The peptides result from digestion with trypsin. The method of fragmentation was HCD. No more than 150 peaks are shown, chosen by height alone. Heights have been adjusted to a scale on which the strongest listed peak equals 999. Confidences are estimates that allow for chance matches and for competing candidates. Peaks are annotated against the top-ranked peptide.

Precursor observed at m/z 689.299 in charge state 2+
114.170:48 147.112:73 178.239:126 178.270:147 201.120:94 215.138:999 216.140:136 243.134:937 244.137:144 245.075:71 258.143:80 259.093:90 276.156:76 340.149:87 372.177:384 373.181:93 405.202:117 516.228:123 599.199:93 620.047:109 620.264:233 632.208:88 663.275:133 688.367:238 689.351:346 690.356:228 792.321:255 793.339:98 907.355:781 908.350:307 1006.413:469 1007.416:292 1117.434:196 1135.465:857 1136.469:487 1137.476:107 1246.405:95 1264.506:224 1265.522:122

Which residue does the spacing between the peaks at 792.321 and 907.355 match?
The spacing comes out at 115.034. That corresponds to aspartate (D), residue mass 115.027.

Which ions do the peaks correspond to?
147.112 -> y1; 215.138 -> a2; 216.140 -> a2 13C; 243.134 -> b2; 244.137 -> b2 13C; 245.075 -> int. DE; 258.143 -> y2-H2O; 259.093 -> int. EE; 276.156 -> y2; 372.177 -> b3; 373.181 -> b3 13C; 405.202 -> y3; 516.228 -> y4-H2O; 663.275 -> y5; 792.321 -> y6; 907.355 -> y7; 908.350 -> y7 13C; 1006.413 -> y8; 1007.416 -> y8 13C; 1117.434 -> y9-H2O; 1135.465 -> y9; 1136.469 -> y9 13C; 1137.476 -> y9 13C2; 1264.506 -> y10

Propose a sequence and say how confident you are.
{"LEEVDEEEEEK": 0.99}

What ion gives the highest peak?
At m/z 215.138: a2, corresponding to the first 2 residues (LE), charge 1+, minus CO.

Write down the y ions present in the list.
y1, y2, y3, y5, y6, y7, y8, y9 and y10.

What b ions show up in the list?
b2 and b3.

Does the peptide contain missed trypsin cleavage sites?
No.